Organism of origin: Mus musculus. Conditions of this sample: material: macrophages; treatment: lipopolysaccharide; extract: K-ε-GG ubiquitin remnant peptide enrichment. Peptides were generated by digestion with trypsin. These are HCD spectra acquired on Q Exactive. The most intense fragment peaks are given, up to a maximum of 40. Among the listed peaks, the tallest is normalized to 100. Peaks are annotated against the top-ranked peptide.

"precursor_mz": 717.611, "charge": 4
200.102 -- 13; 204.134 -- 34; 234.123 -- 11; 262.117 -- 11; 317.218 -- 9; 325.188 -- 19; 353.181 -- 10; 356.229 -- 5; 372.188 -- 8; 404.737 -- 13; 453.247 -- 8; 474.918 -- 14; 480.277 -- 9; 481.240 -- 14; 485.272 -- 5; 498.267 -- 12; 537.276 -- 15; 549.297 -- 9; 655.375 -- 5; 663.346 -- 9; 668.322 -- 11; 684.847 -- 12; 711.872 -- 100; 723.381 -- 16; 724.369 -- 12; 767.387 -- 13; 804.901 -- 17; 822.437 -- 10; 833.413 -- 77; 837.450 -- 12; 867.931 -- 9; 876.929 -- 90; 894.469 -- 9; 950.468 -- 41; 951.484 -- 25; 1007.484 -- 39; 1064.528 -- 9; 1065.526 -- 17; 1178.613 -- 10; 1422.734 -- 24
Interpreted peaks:
204.134: y2 +GK
317.218: y3 +L
480.277: y4 +Y
822.437: y7 +RGE
1065.526: y9 +QD
1178.613: y10 +L
663.346: y11++ +F
1422.734: y12 +P
711.872: y12++
474.918: y12+++
804.901: y14++ +GE
833.413: y15++ +G
876.929: y16++ +S
950.468: y17++ +F
1007.484: y18++ +N
200.102: b2 +QA
767.387: y13-H2O++
867.931: y16-H2O++
353.181: b4-NH3
481.240: b5-H2O
723.381: b6-H2O
837.450: b7-NH3
951.484: b8-NH3
234.123: internal NF-CO
262.117: internal NF
356.229: internal K(+114.04)I
372.188: internal EK(+114.04)
485.272: internal LEK(+114.04)
Best candidate: QAGLEK(+114.04)INFSGGEPFLQDRGEYLGK (99%)
Matched intensity: 83%
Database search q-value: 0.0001
Source protein: S-adenosylmethionine-dependent nucleotide dehydratase RSAD2 (Rsad2, Q8CBB9)
Organism: Mus musculus
Neutral mass: 2866.415 Da